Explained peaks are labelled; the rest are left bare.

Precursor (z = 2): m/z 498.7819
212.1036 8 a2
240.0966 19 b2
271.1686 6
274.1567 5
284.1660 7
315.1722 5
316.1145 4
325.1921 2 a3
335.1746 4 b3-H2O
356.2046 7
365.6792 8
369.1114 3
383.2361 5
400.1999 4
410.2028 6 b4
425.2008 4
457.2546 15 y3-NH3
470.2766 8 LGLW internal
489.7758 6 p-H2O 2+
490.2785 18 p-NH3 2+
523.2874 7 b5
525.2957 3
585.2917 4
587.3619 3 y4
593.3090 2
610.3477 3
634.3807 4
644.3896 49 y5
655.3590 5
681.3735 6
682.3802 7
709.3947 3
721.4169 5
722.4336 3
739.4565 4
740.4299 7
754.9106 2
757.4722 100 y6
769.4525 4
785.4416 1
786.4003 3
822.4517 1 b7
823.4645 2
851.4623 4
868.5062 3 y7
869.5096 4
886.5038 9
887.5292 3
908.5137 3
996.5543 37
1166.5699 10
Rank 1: QE[-18.0106]LGLWLR
Conf.: 80%
Observed mass: 995.549 Da

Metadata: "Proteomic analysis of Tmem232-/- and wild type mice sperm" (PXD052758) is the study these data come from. Species: Mus musculus. Enzymatic digestion was performed using trypsin. Analysis was carried out on timsTOF Pro. Fragment m/z values are singly charged equivalents where a charge could be assigned, and as recorded otherwise.